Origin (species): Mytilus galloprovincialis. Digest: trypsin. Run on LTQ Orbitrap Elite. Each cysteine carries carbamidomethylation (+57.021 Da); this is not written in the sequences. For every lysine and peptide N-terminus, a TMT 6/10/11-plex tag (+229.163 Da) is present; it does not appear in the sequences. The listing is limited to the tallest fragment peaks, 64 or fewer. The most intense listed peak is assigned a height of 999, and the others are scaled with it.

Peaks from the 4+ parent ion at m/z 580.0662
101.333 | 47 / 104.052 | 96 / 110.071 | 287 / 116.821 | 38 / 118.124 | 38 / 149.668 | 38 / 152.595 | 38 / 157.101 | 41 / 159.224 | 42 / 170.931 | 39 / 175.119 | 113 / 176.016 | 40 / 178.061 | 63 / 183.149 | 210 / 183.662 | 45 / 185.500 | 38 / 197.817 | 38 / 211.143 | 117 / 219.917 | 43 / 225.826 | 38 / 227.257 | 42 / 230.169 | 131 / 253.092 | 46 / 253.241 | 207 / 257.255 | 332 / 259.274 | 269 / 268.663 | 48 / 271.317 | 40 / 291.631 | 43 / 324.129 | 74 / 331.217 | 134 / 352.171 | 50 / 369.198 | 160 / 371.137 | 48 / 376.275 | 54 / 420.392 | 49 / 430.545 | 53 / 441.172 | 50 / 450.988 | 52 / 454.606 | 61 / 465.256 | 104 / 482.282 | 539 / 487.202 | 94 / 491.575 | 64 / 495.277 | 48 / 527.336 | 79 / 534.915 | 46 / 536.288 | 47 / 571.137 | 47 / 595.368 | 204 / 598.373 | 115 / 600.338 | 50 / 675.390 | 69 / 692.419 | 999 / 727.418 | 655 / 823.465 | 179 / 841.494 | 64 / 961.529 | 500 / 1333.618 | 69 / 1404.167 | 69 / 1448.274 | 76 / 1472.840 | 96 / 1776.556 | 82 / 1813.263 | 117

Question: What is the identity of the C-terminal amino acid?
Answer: Arginine, symbol R.

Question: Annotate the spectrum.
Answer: {"175.119": "y1 +R", "369.198": "y3 +GH", "482.282": "y4 +I", "595.368": "y5 +I", "692.419": "y6 +P", "823.465": "y7 +M", "331.217": "b1 +T", "527.336": "b3 +PV", "598.373": "b4 +A", "727.418": "b5 +E", "961.529": "b7 +PH", "352.171": "y3-NH3", "465.256": "y4-NH3", "675.390": "y6-NH3", "183.149": "int. PL-CO", "211.143": "int. PL", "253.092": "int. HD", "324.129": "int. HDA", "487.202": "int. PHHD", "104.052": "M immonium", "110.071": "H immonium", "230.169": "cleaved tag"}

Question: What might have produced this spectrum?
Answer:
  TPVAEPHHDAPLMPIIGHR, 99%

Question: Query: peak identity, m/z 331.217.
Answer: The peak at m/z 331.217 is the ion b1, which here means the first residue (T), charge 1+.

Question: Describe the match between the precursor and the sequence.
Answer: Calculation gives m/z 580.0664, hence an error of -0.3 ppm.

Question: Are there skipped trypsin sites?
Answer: It has none.